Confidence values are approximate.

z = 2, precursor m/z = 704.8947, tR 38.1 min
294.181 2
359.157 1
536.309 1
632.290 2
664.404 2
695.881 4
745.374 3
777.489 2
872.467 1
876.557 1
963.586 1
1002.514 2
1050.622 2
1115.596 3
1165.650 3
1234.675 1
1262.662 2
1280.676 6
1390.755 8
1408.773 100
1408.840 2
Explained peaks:
mz,ion
294.181,y2
359.157,b3
536.309,y4
632.290,b6
664.404,y5
695.881,precursor-18(2+)
745.374,b7
777.489,y6
876.557,y7
963.586,y8
1002.514,b9
1050.622,y9
1115.596,b10
1165.650,y10
1234.675,a11
1262.662,b11
1280.676,y11
1408.773,precursor
Possible identities:
#1 KDDSSVIKEIFK (confidence 99%)
Calculated monoisotopic mass: 1407.7609 Da | Cleavages seen: 11 of 11 | Precursor neutral mass: 1407.775 Da | Order not shown by the fragments: none

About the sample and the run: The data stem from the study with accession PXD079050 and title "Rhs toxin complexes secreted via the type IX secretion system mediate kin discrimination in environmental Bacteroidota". organism=Chryseobacterium nematophagum. Experimental condition: material: culture supernatant (secreted proteins); time: overnight culture; extract: TCA precipitation. Proteins were digested with trypsin. Instrument for these spectra: timsTOF HT.